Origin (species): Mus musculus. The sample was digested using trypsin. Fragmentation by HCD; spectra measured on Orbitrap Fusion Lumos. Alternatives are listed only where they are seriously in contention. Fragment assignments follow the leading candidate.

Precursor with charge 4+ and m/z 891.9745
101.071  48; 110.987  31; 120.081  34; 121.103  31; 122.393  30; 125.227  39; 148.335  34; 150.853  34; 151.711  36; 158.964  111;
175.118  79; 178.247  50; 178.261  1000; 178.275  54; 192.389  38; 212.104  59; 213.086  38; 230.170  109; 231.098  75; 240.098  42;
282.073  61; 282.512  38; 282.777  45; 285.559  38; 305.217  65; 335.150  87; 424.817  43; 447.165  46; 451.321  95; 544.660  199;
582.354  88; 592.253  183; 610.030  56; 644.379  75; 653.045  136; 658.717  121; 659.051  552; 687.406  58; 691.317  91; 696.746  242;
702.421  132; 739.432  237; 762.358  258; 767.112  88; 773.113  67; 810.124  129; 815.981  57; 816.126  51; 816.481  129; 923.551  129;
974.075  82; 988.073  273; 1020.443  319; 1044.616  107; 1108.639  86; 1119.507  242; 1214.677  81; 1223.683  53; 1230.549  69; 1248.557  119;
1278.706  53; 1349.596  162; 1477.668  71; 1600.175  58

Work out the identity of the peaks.
y1 +R at 175.118 | y2 +C(cam) at 335.150 | y4 +QE at 592.253 | y5 +V at 691.317 | y6 +A at 762.358 | y8 +EE at 1020.443 | y9 +V at 1119.507 | y10 +E at 1248.557 | y11 +T at 1349.596 | y12 +Q at 1477.668 | b6++ at 816.481 | b6+++ at 544.660 | b7+++ +L at 582.354 | b8++ +T at 923.551 | b9++ +Q(deam) at 988.073 | b9+++ at 659.051 | b10++ +L at 1044.616 | b10+++ at 696.746 | b11++ +Q at 1108.639 | b11+++ at 739.432 | b12+++ +T at 773.113 | b13++ +E at 1223.683 | b13+++ at 816.126 | y3-NH3 at 447.165 | y10-H2O at 1230.549 | b13-H2O++ at 1214.677 | int. TQ(deam)-H2O at 213.086 | int. TQ(deam) at 231.098 | imm. Q at 101.071 | tag ion at 305.217

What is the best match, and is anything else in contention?
(tmtpro)-K(tmtpro)K(tmtpro)MESDLTQ(deam)LQTEVEEAVQEC(cam)R, probability 98%

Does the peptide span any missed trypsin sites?
The number of missed sites is 2: after K1 and K2.

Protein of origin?
Myosin-6 (Myh6, Q02566), residues 1730 to 1751.

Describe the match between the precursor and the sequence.
Theoretical m/z = 891.9731, thus error = +1.6 ppm.